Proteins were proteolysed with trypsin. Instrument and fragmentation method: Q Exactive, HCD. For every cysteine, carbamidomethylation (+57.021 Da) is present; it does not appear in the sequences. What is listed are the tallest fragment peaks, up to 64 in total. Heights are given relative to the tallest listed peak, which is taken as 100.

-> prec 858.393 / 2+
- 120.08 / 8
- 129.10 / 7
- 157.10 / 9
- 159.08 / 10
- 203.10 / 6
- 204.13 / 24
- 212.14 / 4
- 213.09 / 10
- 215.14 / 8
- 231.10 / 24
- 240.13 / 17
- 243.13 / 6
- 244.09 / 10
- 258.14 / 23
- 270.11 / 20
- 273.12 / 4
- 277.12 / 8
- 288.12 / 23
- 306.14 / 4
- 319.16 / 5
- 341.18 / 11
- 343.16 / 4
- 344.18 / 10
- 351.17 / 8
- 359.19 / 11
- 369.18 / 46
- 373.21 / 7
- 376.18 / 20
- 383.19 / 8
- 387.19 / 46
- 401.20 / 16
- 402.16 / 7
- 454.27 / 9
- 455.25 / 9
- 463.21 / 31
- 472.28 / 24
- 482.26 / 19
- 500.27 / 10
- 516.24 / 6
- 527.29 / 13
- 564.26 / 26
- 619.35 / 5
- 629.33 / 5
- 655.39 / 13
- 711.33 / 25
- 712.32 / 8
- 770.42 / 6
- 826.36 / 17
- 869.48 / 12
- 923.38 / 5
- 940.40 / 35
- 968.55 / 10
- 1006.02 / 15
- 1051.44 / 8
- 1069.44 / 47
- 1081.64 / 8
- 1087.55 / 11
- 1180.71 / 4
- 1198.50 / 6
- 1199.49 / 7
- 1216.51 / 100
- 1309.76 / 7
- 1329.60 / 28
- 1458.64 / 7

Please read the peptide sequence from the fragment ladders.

Neutral precursor mass: 1714.771 Da, from m/z 858.393 at charge 2+.

Stepping through the y ions from the C-terminus, beginning from water plus a proton (19.018):
y2 204.13: +185.11 = tentatively G + K, order unknown
y3 319.16: +115.03 = D
y4 376.18: +57.02 = G
y5 463.21: +87.03 = S
y6 564.26: +101.05 = T
y7 711.33: +147.07 = F
y8 826.36: +115.03 = D
y9 940.40: +114.04 = N
y10 1069.44: +129.04 = E
y11 1216.51: +147.07 = F
y12 1329.60: +113.09 = L/I
y13 1458.64: +129.04 = E
Between the last y ion and the whole peptide (MH+): 257.14 = tentatively E + K, or R + T, order unknown

We read the b series from the N-terminus, starting from a proton (1.007):
b ion 157.10: +156.09 = tentatively R, or G + V, order unknown
b ion 258.14: +101.04 = T
b ion 387.19: +129.05 = E
b ion 500.27: +113.08 = L/I

The steps fix {156.09}TELFENDFTSGD{185.11}, where a mass stands for residues that they leave open. I and L are not distinguished.

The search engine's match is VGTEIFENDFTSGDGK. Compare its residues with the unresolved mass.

156.09: VG, 156.090 by calculation
185.11: GK, 185.116 by calculation
Whole peptide: calculated 1714.769 Da, measured 1714.771.

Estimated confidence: confident, 99%
Marked peaks:
1216.51 y11
1069.44 y10
387.19 b4
369.18 b4-H2O
940.40 y9
463.21 y5
1329.60 y12
564.26 y6
711.33 y7
231.10 int. TE
204.13 y2
472.28 a5
288.12 int. GTE
258.14 b3
270.11 int. GTE-H2O
376.18 y4
482.26 b5-H2O
240.13 b3-H2O
826.36 y8
401.20 int. GTEI
359.19 a4
500.27 b5
244.09 int. EN
344.18 int. TEI
213.09 int. TE-H2O
159.08 int. GT
157.10 b2
1051.44 y10-H2O
120.08 F immonium
277.12 int. FE
215.14 int. EI-CO
1199.49 y11-NH3
1458.64 y13
129.10 a2
203.10 int. TE-CO
243.13 int. EI
1198.50 y11-H2O
319.16 y3
923.38 y9-NH3
629.33 b6-H2O